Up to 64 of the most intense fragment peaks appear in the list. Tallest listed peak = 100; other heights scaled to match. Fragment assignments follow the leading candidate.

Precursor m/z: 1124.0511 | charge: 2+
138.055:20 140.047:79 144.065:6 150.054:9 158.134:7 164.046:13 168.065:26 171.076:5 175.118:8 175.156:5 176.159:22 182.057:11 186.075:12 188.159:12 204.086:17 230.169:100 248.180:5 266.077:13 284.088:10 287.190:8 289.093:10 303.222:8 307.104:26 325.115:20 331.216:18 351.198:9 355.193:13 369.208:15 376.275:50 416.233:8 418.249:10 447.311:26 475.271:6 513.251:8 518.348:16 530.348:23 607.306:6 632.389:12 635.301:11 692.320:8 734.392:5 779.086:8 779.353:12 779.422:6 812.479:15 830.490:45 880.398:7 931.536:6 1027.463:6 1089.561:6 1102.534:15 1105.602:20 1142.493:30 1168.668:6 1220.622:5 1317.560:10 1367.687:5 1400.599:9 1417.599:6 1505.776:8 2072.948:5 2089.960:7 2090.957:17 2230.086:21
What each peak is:
376.275: y1
447.311: y2
518.348: y3
632.389: y4
830.490: y6
931.536: y7
1105.602: y9
1220.622: y10
1367.687: y11
331.216: b1
418.249: b2
475.271: b3
635.301: b4
692.320: b5
779.353: b6
880.398: b7
1027.463: b8
1142.493: b9
1417.599: b12
812.479: y6-18
303.222: a1
607.306: a4
230.169: cleaved tag
Rank 1: [TMT6plex]-TSGC[Carbamidomethyl]GSTFDSSTPTNAAK[TMT6plex]
Confidence: firm
Not ruled out: n/a
Modified residues: a TMT 6/10/11-plex tag on the N-terminus, carbamidomethylation on C4 and a TMT 6/10/11-plex tag on K18; Molecular formula: C87[13C]8H153N23[15N]2O35S; Calculated mass: 2246.0891 Da; From protein: Non-haem dioxygenase N-terminal domain-containing protein (NEMVEDRAFT_v1g219987, A7SZI3); Species: Nematostella vectensis; Measured neutral mass: 2246.088 Da

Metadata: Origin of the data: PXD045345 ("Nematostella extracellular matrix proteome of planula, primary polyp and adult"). organism=Nematostella vectensis. Enzymatic digestion was performed using trypsin. Instrument | Q Exactive.